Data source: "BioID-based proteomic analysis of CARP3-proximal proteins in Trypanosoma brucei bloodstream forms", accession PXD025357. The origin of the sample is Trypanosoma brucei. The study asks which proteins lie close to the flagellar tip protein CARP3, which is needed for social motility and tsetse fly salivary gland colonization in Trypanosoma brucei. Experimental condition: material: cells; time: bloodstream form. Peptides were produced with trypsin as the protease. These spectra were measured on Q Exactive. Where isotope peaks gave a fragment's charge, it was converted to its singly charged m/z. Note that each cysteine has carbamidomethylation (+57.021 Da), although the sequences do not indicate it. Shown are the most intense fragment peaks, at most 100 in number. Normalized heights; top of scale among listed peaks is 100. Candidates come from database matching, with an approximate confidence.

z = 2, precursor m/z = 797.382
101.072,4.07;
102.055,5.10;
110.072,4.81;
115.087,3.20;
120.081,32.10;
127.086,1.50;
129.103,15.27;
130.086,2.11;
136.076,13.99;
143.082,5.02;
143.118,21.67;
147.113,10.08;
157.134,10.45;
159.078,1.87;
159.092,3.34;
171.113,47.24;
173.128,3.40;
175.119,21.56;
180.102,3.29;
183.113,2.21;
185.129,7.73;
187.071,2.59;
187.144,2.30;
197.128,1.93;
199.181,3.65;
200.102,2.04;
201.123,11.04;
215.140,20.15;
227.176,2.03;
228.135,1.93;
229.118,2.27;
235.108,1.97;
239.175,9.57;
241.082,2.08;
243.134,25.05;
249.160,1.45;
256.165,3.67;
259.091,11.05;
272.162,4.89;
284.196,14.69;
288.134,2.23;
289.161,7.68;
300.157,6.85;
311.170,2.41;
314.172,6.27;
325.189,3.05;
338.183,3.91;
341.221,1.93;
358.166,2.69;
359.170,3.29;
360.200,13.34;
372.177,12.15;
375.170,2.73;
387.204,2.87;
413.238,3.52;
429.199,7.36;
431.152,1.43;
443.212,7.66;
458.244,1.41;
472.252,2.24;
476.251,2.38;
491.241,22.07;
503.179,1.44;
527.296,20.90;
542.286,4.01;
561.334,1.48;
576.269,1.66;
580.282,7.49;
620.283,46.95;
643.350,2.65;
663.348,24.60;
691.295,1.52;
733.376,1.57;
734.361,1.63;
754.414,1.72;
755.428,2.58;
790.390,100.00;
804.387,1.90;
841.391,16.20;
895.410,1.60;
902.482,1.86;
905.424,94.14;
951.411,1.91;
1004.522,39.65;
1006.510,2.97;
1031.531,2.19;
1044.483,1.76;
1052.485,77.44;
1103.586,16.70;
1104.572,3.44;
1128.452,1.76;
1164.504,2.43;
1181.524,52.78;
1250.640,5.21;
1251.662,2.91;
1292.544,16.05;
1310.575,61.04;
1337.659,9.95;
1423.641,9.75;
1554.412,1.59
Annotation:
- 175.119: y1
- 289.161: y2
- 360.200: y3
- 491.241: y4
- 620.283: y5
- 733.376: y6
- 790.390: y7
- 905.424: y8
- 1052.485: y9
- 1181.524: y10
- 1310.575: y11
- 1423.641: y12
- 171.113: b2
- 284.196: b3
- 413.238: b4
- 542.286: b5
- 804.387: b7
- 1164.504: y10-NH3
- 1292.544: y11-H2O
- 143.118: a2
- 157.134: int. AI-CO
- 185.129: int. AI
- 215.140: int. IE-CO
- 241.082: int. EE-H2O
- 243.134: int. IE
- 259.091: int. EE
- 300.157: int. GIE
- 314.172: int. AIE
- 372.177: int. IEE
- 443.212: int. AIEE
- 102.055: imm E
- 120.081: imm F
Sequences that fit:
1. VAIEEFDGIEMANR 0.99
Bonds covered: 12 of 13
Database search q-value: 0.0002
Source protein: RNA-binding protein, putative (Tb09.211.4540, Q38D54)
Location: 280-293
Protein's organism: Trypanosoma brucei
Measured neutral mass: 1592.749 Da
Order not shown by the fragments: V1-A2